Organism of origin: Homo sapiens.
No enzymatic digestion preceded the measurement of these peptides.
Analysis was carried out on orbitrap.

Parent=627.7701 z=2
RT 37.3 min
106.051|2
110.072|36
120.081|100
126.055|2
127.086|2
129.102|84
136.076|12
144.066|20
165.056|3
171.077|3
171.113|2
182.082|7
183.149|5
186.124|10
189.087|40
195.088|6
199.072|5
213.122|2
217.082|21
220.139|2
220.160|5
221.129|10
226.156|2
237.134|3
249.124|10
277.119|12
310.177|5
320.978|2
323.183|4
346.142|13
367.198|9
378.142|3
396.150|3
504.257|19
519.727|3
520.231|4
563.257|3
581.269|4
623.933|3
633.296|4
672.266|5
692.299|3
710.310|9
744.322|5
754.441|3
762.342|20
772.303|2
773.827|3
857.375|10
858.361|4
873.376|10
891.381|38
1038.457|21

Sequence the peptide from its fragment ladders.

Precursor m/z 627.7701 at 2+ works out to 1253.526 Da neutral mass.

y series, C-terminal residue first, counted from water plus a proton (19.018):
y1 182.082: +163.064 = Y
y2 310.177: +128.095 = K
y3 367.198: +57.021 = G
y4 504.257: +137.059 = H
y5 633.296: +129.039 = E
y6 762.342: +129.046 = E
y7 891.381: +129.039 = E
y8 1038.457: +147.076 = F
Difference between MH+ and the last y ion: 216.08 = a gap that could be C + L/I, or D + T, or E + S

So far the sequence reads [216.08 Da]FEEEHGKY, with masses in place of the unread parts.

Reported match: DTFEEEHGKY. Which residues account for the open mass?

216.08: DT, 216.075 by calculation
The peptide's calculated mass is 1253.520 Da.

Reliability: 99%
Peak identities: 110.072 -> immonium H | 120.081 -> immonium F | 136.076 -> immonium Y | 182.082 -> y1 | 186.124 -> int(GK) | 189.087 -> a2 | 195.088 -> int(HG) | 199.072 -> b2-H2O | 217.082 -> b2 | 221.129 -> int(TF-CO) | 249.124 -> int(TF) | 277.119 -> int(FE) | 310.177 -> y2 | 323.183 -> int(HGK) | 346.142 -> b3-H2O | 367.198 -> y3 | 378.142 -> int(EEH-H2O) | 396.150 -> int(EEH) | 504.257 -> y4 | 519.727 -> y8²⁺ | 633.296 -> y5 | 744.322 -> y6-H2O | 762.342 -> y6 | 873.376 -> y7-H2O | 891.381 -> y7 | 1038.457 -> y8